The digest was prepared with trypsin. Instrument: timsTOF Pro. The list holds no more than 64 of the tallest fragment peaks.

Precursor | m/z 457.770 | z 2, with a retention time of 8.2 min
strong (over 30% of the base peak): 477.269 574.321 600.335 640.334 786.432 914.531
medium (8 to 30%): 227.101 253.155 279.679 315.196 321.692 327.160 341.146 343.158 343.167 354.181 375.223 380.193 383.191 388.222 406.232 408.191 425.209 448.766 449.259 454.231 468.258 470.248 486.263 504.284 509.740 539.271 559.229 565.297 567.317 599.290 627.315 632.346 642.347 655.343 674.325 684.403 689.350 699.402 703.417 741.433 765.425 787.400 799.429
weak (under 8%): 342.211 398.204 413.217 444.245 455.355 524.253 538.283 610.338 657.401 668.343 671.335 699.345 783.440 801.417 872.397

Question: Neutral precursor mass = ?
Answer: In daltons, 913.525, from (m/z − 1.00728) × 2.

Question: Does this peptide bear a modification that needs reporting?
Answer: No, none to report.

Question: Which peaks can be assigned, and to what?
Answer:
ion	m/z
y3	375.223
y5	600.335
y6	699.402
y7	786.432
b6	655.343
precursor-18^2+	448.766
precursor-17^2+	449.259
precursor	914.531
PQD internal	341.146
PQDI internal	454.231

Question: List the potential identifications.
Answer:
1. KSVPQDIK: almost certain, 98%
Further peaks fit a co-eluting peptide: NKKDVVDPATGTK/3 at m/z 458.25, with y5 477.269, b4 486.263, y6 574.321, b6 684.403, y7 689.350, b7 799.429